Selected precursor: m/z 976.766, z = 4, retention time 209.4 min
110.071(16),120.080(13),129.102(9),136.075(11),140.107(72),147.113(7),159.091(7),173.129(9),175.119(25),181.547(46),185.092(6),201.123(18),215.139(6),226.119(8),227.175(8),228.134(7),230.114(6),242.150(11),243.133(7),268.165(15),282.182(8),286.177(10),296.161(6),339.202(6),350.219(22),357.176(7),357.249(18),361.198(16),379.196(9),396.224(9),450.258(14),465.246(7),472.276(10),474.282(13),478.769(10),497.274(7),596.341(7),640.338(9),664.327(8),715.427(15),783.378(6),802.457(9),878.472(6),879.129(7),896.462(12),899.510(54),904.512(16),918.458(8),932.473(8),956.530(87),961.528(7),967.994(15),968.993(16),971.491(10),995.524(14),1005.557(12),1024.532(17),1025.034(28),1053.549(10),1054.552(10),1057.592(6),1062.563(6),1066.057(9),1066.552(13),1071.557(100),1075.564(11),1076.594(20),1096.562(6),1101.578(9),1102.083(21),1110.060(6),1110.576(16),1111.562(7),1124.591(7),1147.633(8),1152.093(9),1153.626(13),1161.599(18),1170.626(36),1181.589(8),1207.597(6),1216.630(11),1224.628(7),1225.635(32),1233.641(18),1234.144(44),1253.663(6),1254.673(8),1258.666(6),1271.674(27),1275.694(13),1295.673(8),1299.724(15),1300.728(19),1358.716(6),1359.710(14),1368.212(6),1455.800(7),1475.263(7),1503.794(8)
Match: VIHDNFGIVEGLMTTVHAITATQK[Propionyl]TVDGPSGK[Propionyl]LWR
Confidence in the match: 0.90
Not ruled out: none
PTMs: propionylation on K24 and propionylation on K32 | Molecular formula: C175H279N47O52S | Calculated mass: 3903.0353 Da | Share of listed intensity explained: 54% | Backbone bonds with an ion: 22 of 34 | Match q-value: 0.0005 | From protein: Glyceraldehyde-3-phosphate dehydrogenase (GAPDH, P04406) | Observed mass: 3903.035 Da | Stretches of unproven order: V1-H3, N5-G7, E10-G11, L12-H17, T22-Q23, G31-K32
Ions assigned: 1071.557 -> y9, 956.530 -> y8, 899.510 -> y7, 1170.626 -> y10, 1025.034 -> b19²⁺ iso1, 1271.674 -> y11, 175.119 -> y1, 350.219 -> b3, 1102.083 -> b21-H2O²⁺ iso1, 201.123 -> int. TV, 1024.532 -> b19²⁺, 361.198 -> y2, 1110.576 -> b21²⁺, 110.071 -> immonium H, 268.165 -> int. K[Propionyl]T-H2O, 715.427 -> y5, 967.994 -> b18²⁺, 450.258 -> y7²⁺, 995.524 -> b9, 474.282 -> y3, 1066.552 -> b20-NH3²⁺, 120.080 -> immonium F, 896.462 -> b8, 242.150 -> int. GK[Propionyl], 286.177 -> int. K[Propionyl]T, 478.769 -> y8²⁺, 1054.552 -> y9-H2O iso1, 1053.549 -> y9-H2O, 1152.093 -> b22-H2O²⁺, 173.129 -> int. TV-CO, 1101.578 -> b21-H2O²⁺, 1066.057 -> b20-H2O²⁺, 802.457 -> y6, 1181.589 -> b11, 1254.673 -> y11-H2O iso1, 932.473 -> b17²⁺, 1455.800 -> y12, 159.091 -> immonium W, 465.246 -> b4, 878.472 -> y15²⁺, 215.139 -> int. IT, 230.114 -> int. TQ, 783.378 -> b7, 1253.663 -> y11-H2O, 1358.716 -> b25-H2O²⁺, 185.092 -> int. PS

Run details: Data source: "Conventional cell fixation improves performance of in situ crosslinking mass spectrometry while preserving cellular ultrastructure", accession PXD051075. Organisms in this study: Escherichia coli and Homo sapiens. The sample: strain: A549; material: cells; treatment: 4% formaldehyde fixation; dose: 1 mM labeling reagent; time: 30 min labeling; medium: Ham's F-12K with 10% FBS. Enzymatic digestion was performed using trypsin. Tandem mass spectra were obtained on Orbitrap Eclipse by means of HCD fragmentation.